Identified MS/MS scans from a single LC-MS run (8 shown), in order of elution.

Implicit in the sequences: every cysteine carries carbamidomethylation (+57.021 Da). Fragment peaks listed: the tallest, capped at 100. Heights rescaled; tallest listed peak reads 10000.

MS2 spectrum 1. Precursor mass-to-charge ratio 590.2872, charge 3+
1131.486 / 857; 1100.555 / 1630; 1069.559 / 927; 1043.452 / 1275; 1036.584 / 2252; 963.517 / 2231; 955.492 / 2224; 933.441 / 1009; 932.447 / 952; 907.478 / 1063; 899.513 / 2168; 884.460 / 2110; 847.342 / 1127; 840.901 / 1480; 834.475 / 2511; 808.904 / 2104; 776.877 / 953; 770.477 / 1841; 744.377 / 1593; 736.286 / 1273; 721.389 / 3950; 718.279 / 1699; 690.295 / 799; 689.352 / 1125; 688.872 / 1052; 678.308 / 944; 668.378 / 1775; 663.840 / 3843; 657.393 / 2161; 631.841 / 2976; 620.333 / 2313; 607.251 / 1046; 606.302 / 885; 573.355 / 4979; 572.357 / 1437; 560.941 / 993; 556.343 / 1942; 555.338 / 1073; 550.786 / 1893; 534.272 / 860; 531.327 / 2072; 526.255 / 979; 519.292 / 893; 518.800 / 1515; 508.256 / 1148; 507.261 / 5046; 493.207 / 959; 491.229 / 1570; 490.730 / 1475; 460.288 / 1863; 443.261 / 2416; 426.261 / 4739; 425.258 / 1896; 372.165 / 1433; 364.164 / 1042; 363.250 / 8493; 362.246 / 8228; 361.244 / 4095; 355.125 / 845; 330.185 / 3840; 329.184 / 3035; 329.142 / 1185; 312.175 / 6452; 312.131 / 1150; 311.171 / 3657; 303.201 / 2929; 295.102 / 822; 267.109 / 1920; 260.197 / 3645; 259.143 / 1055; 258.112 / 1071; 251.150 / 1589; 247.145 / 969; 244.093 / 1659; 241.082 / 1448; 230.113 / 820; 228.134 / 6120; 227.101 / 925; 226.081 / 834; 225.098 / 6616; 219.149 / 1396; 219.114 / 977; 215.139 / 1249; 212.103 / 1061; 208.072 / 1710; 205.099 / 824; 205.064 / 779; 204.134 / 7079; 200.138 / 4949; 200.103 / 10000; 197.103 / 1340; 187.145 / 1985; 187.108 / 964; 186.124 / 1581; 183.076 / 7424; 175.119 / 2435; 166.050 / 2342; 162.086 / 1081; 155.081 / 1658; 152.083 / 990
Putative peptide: AQENPEHEITIGM(+15.99)VGK
Probability: 99%
Monoisotopic mass: 1767.8461 Da
Precursor neutral mass: 1767.840 Da
Ions assigned:
  183.076 b2-NH3
  186.124 y2-H2O
  187.108 y2-NH3
  200.103 b2
  204.134 y2
  303.201 y3
  329.142 b3
  364.164 internal-PEH
  443.261 y5-CH4SO
  507.261 y5
  550.786 y10 2+
  556.343 y6-CH4SO
  606.302 y11-H2O 2+
  620.333 y6
  631.841 y12-CH4SO 2+
  657.393 y7-CH4SO
  663.840 y12 2+
  721.389 y7
  770.477 y8-CH4SO
  776.877 y14-NH3 2+
  834.475 y8
  840.901 y15-NH3 2+
  899.513 y9-CH4SO
  963.517 y9
Probably co-isolated: SHFAEQLATDHAALTR, charge 3, m/z 589.96; its peaks: y1 175.119, b2 225.098, b3 372.165, y4 460.288, y5 531.327, y6 668.378, y8 884.460, y9 955.492

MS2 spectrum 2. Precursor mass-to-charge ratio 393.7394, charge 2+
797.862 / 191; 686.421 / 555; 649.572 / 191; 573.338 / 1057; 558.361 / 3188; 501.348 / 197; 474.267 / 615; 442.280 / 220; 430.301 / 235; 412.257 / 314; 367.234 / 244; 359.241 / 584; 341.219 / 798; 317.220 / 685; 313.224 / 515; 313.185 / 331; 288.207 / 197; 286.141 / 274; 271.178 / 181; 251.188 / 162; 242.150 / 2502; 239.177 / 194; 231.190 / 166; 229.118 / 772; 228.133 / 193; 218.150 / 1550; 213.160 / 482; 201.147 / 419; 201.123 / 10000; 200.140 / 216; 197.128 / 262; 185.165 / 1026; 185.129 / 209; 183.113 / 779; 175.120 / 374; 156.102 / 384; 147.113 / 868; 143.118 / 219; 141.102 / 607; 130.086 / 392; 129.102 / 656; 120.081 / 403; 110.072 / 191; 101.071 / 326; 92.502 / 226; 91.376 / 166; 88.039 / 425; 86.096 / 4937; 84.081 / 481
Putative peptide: DLGALVAK
Probability: 99%
Monoisotopic mass: 785.4647 Da
Precursor neutral mass: 785.464 Da
Ions assigned:
  84.081 immonium K-NH3
  86.096 immonium L/I
  88.039 a1
  129.102 y1-H2O
  130.086 y1-NH3
  147.113 y1
  185.129 internal-AL
  185.165 internal-LV-CO
  200.140 y2-H2O
  201.123 a2
  213.160 internal-LV
  218.150 y2
  229.118 b2
  242.150 internal-LGA
  286.141 b3
  317.220 y3
  341.219 internal-GALV
  430.301 y4
  558.361 y6

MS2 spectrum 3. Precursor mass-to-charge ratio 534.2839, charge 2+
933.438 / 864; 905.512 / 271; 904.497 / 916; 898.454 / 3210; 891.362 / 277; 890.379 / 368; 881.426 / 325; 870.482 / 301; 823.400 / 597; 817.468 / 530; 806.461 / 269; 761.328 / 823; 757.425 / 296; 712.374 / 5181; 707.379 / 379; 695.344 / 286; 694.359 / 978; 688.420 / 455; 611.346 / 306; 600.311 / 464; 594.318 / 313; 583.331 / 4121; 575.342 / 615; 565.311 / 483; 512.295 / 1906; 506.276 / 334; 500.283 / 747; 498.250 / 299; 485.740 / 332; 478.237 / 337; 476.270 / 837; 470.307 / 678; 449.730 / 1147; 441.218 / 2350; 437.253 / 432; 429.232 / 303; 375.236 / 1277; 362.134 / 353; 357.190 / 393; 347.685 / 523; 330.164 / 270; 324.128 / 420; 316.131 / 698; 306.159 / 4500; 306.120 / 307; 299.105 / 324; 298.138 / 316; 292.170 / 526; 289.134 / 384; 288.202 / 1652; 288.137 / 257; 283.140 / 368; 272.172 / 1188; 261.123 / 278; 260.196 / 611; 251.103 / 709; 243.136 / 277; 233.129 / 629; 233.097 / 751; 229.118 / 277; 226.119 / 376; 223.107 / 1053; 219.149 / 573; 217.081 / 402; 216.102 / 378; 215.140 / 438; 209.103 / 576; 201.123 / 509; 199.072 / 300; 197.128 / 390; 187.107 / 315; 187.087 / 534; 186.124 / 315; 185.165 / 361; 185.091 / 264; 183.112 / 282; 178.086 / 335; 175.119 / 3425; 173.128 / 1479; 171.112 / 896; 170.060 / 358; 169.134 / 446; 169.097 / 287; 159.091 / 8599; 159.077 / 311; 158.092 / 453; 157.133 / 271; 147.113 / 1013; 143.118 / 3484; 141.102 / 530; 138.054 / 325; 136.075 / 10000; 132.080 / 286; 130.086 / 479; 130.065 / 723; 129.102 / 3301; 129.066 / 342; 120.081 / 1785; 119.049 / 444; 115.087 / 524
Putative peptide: YSELVSEIK
Probability: 99%
Monoisotopic mass: 1066.5546 Da
Precursor neutral mass: 1066.553 Da
Ions assigned:
  129.102 y1-H2O
  130.086 y1-NH3
  136.075 immonium Y
  147.113 y1
  223.107 a2
  233.097 b2-H2O
  251.103 b2
  260.196 y2
  362.134 b3-H2O
  476.270 y4
  575.342 y5
  688.420 y6
  817.468 y7
  904.497 y8

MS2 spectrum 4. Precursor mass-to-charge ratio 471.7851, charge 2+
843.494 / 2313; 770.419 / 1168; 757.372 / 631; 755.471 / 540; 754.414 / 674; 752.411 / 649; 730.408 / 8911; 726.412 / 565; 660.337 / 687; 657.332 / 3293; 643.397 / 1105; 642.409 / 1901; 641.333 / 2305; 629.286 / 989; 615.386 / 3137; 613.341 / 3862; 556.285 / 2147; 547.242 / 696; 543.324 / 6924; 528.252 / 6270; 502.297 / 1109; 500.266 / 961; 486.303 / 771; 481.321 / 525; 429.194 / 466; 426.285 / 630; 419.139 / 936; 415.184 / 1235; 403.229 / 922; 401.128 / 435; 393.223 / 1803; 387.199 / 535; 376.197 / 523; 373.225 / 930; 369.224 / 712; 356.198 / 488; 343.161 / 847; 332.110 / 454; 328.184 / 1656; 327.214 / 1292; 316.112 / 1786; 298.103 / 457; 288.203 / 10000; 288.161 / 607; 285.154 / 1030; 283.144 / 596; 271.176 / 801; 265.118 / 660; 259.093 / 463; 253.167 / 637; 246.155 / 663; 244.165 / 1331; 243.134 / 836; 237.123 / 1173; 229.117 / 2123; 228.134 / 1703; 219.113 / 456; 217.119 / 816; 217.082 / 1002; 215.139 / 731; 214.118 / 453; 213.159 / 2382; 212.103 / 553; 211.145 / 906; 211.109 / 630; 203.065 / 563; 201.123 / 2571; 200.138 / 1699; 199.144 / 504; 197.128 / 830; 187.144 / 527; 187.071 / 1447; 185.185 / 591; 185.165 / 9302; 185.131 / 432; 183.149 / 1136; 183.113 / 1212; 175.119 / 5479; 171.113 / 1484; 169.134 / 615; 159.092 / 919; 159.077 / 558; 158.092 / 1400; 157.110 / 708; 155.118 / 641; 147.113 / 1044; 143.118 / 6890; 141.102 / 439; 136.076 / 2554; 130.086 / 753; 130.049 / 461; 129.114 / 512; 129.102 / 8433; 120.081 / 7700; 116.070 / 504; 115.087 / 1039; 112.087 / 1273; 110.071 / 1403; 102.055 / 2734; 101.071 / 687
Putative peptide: VLDLVDLR
Probability: 99%
Monoisotopic mass: 941.5546 Da
Precursor neutral mass: 941.556 Da
Ions assigned:
  112.087 immonium R-NH3
  129.114 immonium R
  157.110 y1-H2O
  158.092 y1-NH3
  175.119 y1
  185.165 a2
  213.159 b2
  271.176 y2-NH3
  288.203 y2
  328.184 b3
  403.229 y3
  502.297 y4
  615.386 y5
  730.408 y6
  843.494 y7
Probably co-isolated: RAGADGILTYFAR, charge 3, m/z 470.92; its peaks: y2 246.155, y3 393.223, b6 528.252, y4 556.285, b7 641.333, y5 657.332, b8 754.414, y6 770.419

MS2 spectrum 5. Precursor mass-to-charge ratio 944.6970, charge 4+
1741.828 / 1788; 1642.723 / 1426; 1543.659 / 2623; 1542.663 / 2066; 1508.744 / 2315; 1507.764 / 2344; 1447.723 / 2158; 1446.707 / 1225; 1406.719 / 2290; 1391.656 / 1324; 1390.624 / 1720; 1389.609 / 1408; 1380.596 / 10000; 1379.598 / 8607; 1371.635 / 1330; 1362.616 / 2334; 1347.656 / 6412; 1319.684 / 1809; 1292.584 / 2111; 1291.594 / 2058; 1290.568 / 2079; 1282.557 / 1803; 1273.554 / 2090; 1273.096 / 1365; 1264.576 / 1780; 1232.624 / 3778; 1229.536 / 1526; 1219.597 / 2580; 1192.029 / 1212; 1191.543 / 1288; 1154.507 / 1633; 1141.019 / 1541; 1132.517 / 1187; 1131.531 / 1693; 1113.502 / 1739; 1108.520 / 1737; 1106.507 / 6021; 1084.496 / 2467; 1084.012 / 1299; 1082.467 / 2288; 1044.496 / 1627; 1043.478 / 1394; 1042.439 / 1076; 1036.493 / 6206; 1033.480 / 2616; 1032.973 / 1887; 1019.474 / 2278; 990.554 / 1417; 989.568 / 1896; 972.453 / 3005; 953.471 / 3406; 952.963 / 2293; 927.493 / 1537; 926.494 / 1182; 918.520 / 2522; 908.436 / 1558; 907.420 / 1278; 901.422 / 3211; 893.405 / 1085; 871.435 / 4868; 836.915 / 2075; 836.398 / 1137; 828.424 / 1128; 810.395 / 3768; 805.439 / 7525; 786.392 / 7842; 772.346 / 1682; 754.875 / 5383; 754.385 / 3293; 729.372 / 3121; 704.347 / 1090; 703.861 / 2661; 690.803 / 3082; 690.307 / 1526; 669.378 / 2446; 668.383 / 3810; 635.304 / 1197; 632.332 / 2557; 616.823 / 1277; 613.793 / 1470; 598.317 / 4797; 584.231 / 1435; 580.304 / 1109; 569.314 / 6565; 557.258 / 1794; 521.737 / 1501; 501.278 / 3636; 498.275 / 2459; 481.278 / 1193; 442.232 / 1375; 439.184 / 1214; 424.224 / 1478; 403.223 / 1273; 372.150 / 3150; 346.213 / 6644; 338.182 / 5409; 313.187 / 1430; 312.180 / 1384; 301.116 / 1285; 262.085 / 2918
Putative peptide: LLAGQDPDPEPVYTNTCYSFTSSNEAIHVASVHR
Probability: 99%
Monoisotopic mass: 3774.7584 Da
Precursor neutral mass: 3774.759 Da
Ions assigned:
  301.116 internal-GQD
  312.180 y2
  372.150 internal-AGQD
  403.223 y7 2+
  439.184 internal-PDPE
  498.275 y4
  569.314 y5
  580.304 b6-H2O
  598.317 b6
  616.823 y11 2+
  635.304 internal-PDPEPV
  668.383 y6
  703.861 y13 2+
  754.385 y14 2+
  805.439 y7
  810.395 b8
  871.435 y16 2+
  918.520 y8
  952.963 y17 2+
  953.471 y17 2+ isotope
  989.568 y9
  1019.474 b10-NH3
  1032.973 y18 2+
  1033.480 y18 2+ isotope
  1036.493 b10
  1131.531 y20-H2O 2+
  1232.624 b12
  1319.684 y12
  1406.719 y13
  1507.764 y14
  1741.828 y16
Probably co-isolated: EIAQVGAISANSDASIGER, charge 2, m/z 944.48; its peaks: b4 442.232, y6 632.332, y11 1106.507, y12 1219.597, y14 1347.656, y15 1446.707

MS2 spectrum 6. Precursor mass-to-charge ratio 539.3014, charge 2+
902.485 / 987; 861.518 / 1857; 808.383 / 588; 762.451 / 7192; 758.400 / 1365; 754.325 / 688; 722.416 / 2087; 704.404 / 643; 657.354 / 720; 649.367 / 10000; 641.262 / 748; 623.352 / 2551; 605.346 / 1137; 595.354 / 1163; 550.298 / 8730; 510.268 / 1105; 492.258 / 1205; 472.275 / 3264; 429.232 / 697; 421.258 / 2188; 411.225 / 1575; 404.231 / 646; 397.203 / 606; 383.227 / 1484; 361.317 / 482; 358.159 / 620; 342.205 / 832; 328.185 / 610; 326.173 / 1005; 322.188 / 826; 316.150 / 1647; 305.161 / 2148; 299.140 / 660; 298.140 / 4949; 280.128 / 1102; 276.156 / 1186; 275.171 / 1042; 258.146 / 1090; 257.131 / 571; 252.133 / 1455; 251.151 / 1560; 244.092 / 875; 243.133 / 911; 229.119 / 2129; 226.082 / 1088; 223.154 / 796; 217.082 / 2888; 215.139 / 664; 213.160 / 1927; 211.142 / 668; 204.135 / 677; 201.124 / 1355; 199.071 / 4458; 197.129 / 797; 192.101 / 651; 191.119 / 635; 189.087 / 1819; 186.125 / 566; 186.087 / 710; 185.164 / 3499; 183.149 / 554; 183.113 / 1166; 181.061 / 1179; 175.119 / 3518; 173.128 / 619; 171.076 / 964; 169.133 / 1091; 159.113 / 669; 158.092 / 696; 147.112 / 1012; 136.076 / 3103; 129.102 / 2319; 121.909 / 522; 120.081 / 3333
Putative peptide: ESVLVEVFR
Probability: 99%
Monoisotopic mass: 1076.5866 Da
Precursor neutral mass: 1076.588 Da
Ions assigned:
  120.081 immonium F
  158.092 y1-NH3
  175.119 y1
  185.164 internal-VL-CO
  189.087 a2
  199.071 b2-H2O
  201.124 internal-VE-CO
  213.160 internal-VL
  217.082 b2
  229.119 internal-VE
  298.140 b3-H2O
  305.161 y2-NH3
  316.150 b3
  322.188 y2
  328.185 internal-VEV
  342.205 internal-LVE
  404.231 y3-NH3
  411.225 b4-H2O
  421.258 y3
  429.232 b4
  550.298 y4
  649.367 y5
  762.451 y6
  861.518 y7

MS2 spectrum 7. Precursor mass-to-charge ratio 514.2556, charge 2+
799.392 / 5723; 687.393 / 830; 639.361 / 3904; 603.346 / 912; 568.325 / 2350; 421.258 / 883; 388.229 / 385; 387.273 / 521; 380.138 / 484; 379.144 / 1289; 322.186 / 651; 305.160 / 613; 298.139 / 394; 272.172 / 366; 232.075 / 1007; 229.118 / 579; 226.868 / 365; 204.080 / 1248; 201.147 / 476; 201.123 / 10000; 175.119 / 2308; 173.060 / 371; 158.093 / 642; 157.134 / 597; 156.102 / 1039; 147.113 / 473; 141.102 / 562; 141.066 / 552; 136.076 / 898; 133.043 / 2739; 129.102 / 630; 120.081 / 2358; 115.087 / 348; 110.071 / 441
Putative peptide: DICAFVFR
Probability: 99%
Monoisotopic mass: 1026.4957 Da
Precursor neutral mass: 1026.497 Da
Ions assigned:
  120.081 immonium F
  133.043 immonium C(cam)
  158.093 y1-NH3
  175.119 y1
  201.123 a2
  204.080 internal-CA-CO
  229.118 b2
  232.075 internal-CA
  305.160 y2-NH3
  322.186 y2
  379.144 internal-CAF
  421.258 y3
  568.325 y4
  639.361 y5
  799.392 y6

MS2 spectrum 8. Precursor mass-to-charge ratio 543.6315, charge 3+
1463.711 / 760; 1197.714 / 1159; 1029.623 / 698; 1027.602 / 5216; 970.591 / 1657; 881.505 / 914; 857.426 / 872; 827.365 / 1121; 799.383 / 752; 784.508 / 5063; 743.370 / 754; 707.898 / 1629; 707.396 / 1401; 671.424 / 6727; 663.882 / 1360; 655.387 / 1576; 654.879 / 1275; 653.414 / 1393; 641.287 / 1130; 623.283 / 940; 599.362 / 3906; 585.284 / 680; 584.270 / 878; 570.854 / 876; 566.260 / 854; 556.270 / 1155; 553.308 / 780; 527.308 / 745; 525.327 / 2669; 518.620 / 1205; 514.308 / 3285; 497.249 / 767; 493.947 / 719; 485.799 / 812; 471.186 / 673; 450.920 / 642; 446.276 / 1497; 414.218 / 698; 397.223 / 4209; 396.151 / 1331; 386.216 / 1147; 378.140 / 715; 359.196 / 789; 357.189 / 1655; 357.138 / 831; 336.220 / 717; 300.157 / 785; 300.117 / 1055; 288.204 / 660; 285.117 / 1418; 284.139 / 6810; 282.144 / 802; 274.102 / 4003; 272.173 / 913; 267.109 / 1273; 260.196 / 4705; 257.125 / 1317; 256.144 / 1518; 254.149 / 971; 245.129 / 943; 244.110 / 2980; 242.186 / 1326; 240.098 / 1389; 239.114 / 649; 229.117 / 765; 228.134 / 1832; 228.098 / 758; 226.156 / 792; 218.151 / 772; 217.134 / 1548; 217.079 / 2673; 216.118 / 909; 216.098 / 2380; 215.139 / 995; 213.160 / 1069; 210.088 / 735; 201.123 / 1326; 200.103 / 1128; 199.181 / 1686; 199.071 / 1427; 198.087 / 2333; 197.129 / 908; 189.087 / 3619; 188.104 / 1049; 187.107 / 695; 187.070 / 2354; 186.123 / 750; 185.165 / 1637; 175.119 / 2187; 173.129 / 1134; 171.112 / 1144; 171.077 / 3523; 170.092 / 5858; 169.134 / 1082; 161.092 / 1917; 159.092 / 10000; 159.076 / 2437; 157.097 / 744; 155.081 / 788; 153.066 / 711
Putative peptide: GGTSEGLGWIKPWLK
Probability: 99%
Monoisotopic mass: 1627.8722 Da
Precursor neutral mass: 1627.873 Da
Ions assigned:
  159.092 immonium W
  188.104 a3
  198.087 b3-H2O
  216.098 b3
  228.134 internal-GLG
  242.186 y2-H2O
  260.196 y2
  274.102 internal-SEG
  282.144 internal-EGL-H2O
  285.117 b4-H2O
  300.157 internal-EGL
  336.220 y5 2+
  357.189 internal-LGW
  397.223 internal-PWL
  446.276 y3
  471.186 b6-H2O
  485.799 y7 2+
  514.308 y8 2+
  570.854 y9 2+
  584.270 b7-H2O
  599.362 y10 2+
  641.287 b8-H2O
  654.879 y11-H2O 2+
  663.882 y11 2+
  671.424 y5
  707.396 y12 2+
  707.898 y12 2+ isotope
  784.508 y6
  827.365 b9-H2O
  970.591 y7
  1027.602 y8
  1197.714 y10

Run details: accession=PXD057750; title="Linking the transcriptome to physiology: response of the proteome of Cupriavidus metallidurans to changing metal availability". The sample analysed here came from Cupriavidus metallidurans CH34. Sample details: medium: Tris-buffered mineral salt medium with sodium gluconate. The protease here was trypsin. Fragmentation: HCD; instrument: Orbitrap Exploris 480.